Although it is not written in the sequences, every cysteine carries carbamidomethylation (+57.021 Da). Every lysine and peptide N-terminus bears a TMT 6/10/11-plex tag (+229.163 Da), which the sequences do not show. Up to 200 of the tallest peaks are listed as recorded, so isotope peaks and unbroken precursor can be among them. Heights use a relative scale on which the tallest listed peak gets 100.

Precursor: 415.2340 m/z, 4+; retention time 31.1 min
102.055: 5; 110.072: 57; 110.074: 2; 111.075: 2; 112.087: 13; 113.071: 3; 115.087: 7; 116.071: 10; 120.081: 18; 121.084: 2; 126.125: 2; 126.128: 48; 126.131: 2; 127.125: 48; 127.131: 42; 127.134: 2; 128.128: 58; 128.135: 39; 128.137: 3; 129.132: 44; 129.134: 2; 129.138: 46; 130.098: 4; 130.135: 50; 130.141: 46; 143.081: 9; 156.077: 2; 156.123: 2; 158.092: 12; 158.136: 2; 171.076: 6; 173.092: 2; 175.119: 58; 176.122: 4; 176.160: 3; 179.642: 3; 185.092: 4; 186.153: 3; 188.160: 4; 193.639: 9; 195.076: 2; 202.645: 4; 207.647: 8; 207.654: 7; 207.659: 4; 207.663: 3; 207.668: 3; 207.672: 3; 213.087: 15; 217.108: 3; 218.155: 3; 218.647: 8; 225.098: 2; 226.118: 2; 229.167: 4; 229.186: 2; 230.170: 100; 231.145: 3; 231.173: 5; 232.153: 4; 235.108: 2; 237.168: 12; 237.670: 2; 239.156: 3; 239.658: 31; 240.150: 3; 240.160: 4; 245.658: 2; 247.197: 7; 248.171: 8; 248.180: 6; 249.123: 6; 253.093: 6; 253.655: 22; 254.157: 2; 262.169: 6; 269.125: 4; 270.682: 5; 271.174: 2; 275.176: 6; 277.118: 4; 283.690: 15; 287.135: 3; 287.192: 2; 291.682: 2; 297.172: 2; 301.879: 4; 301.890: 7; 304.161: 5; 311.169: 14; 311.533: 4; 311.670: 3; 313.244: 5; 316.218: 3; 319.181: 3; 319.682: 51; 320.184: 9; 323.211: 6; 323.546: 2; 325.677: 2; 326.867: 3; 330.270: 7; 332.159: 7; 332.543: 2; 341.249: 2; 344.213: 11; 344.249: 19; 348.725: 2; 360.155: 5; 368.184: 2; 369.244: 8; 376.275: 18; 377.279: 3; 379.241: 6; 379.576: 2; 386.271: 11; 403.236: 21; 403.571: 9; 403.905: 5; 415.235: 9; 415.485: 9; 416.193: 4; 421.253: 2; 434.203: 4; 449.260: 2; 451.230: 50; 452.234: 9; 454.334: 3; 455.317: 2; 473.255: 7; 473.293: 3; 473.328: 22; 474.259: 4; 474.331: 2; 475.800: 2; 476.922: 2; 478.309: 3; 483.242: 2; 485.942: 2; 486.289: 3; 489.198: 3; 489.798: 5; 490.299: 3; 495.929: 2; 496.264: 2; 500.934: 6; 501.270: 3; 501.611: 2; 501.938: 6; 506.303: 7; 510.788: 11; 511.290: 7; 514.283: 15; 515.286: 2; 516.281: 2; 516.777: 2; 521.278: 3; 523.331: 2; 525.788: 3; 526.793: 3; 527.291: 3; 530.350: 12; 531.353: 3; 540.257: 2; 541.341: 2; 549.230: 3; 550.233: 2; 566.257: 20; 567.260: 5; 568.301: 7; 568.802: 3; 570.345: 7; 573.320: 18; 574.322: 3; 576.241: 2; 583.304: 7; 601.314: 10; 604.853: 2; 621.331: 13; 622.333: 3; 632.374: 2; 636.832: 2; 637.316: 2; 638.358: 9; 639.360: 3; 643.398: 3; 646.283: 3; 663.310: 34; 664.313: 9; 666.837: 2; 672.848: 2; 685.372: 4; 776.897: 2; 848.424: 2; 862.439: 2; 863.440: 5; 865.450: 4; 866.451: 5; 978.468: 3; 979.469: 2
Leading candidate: RHDKPDFER
Estimated probability: 99%
Error: -2.0 ppm
Bond coverage: 8 of 8
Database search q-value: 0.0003
From protein: Titin (Ttn, A2ASS6)
Ion assignments: 102.055 E immonium, 110.072 H immonium, 111.075 H immonium iso1, 112.087 R-NH3 immonium, 120.081 F immonium, 121.084 F immonium iso1, 126.125 reporter, 126.128 reporter, 126.131 reporter, 127.125 reporter, 127.131 reporter, 127.134 reporter, 128.128 reporter, 128.135 reporter, 128.137 reporter, 129.132 reporter, 129.134 reporter, 129.138 reporter, 130.135 reporter, 130.141 reporter, 158.092 y(1)-NH3, 175.119 y(1), 176.122 y(1) iso1, 185.092 int. PD-CO, 193.639 b(1)++, 213.087 int. PD, 225.098 int. HD-CO, 226.118 y(3)++, 230.170 intact tag, 231.173 intact tag iso1, 249.123 int. FE-CO, 253.093 int. HD, 253.655 b(2)-NH3++, 254.157 b(2)-NH3++ iso1, 262.169 b(2)++, 277.118 int. FE, 287.135 y(2)-NH3, 304.161 y(2), 311.169 b(3)-NH3++, 311.670 b(3)-NH3++ iso1, 319.682 b(3)++, 320.184 b(3)++ iso1, 332.159 y(5)++, 332.543 b(4)+++, 360.155 int. PDF, 386.271 b(1), 403.236 b(6)+++, 403.571 b(6)+++ iso1, 403.905 b(6)+++ iso2, 415.235 precursor++++, 415.485 precursor++++ iso1, 434.203 y(3)-NH3, 451.230 y(3), 452.234 y(3) iso1, 455.317 int. KP, 473.293 int. DK, 489.198 int. PDFE, 489.798 b(4)-NH3++, 490.299 b(4)-NH3++ iso1, 506.303 b(2)-NH3, 510.788 y(6)++, 511.290 y(6)++ iso1, 523.331 b(2), 549.230 y(4)-NH3, 566.257 y(4), 567.260 y(4) iso1, 568.301 y(7)++, 568.802 y(7)++ iso1, 570.345 int. DKP, 621.331 b(3)-NH3, 622.333 b(3)-NH3 iso1, 636.832 y(8)++, 638.358 b(3), 639.360 b(3) iso1, 646.283 y(5)-NH3, 663.310 y(5), 664.313 y(5) iso1, 685.372 int. DKPD

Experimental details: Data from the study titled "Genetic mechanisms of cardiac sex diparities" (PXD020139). The analysed material came from Mus musculus. Sample details: material: heart; mixed conditions: sexes and strains or genotypes in one TMT set; fraction: 3. Digest: trypsin. Fragmentation by HCD; spectra measured on Q Exactive HF.